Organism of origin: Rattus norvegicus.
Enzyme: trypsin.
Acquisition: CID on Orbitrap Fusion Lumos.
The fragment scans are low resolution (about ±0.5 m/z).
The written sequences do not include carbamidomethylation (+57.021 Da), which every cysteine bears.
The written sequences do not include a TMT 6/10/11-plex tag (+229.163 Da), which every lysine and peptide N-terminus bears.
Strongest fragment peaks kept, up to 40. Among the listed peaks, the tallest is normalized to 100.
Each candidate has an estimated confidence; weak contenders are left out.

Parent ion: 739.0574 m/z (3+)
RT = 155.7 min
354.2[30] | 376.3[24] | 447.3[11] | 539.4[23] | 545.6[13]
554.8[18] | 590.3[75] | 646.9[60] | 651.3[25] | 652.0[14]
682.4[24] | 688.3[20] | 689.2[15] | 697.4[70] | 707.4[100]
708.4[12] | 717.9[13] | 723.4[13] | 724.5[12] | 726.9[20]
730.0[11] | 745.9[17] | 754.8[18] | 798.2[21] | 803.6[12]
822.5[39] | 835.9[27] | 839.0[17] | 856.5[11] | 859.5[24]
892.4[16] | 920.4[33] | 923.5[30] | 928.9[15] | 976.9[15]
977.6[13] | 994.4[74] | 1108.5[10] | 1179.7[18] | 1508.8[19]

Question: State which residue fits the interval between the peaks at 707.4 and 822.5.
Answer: The distance between the peaks is 115.1, which fits the residue mass of aspartate (D), 115.0.

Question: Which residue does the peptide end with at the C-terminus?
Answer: Lysine, symbol K.

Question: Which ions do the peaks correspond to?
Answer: y1 at 376.3, y2 at 539.4, y4 at 707.4, y4²⁺ at 354.2, y5 at 822.5, y6 at 923.5, b7 at 892.4, b9 at 1108.5, b10 at 1179.7, b10²⁺ at 590.3, b11²⁺ at 646.9, b12²⁺ at 697.4, b13 at 1508.8, b13²⁺ at 754.8, b14²⁺ at 803.6, b15²⁺ at 839.0, b16²⁺ at 920.4, b12-H2O²⁺ at 688.3, b13-H2O²⁺ at 745.9, b9²⁺ or y8²⁺ at 554.8, y4 iso1 at 708.4

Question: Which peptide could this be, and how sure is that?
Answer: NTGLGGYSEALTDPAYK (prob. 0.99)

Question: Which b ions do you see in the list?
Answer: b7, b9, b10, b11, b12, b13, b14, b15 and b16.